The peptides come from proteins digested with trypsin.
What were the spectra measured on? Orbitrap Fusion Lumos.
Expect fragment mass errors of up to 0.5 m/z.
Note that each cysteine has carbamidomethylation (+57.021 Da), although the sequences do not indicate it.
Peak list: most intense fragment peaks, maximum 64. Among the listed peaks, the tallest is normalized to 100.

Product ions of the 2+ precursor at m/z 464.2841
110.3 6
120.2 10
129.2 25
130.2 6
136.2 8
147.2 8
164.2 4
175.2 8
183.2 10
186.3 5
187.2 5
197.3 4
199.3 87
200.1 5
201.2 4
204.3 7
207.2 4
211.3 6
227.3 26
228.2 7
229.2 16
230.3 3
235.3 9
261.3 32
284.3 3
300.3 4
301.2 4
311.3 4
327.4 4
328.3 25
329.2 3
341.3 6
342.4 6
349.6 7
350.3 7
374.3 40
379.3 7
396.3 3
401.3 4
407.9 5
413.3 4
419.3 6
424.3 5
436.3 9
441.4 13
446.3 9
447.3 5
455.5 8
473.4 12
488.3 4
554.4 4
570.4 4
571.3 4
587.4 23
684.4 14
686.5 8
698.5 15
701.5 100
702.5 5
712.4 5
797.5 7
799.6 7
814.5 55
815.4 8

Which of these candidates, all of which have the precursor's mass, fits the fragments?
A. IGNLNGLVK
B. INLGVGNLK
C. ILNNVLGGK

C, namely ILNNVLGGK.

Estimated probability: 0.99
Ion assignments: y(1)-H2O (129.2), y(1) (147.2), a(2) (199.3), y(2) (204.3), b(2) (227.3), y(3) (261.3), b(3) (341.3), y(4) (374.3), precursor-H2O²⁺ (455.5), y(5) (473.4), b(5) (554.4), y(6)-NH3 (570.4), y(6) (587.4), y(7)-NH3 (684.4), y(7) (701.5), y(7) M+1 (702.5), y(8)-NH3 (797.5), y(8) (814.5), y(8) M+1 (815.4)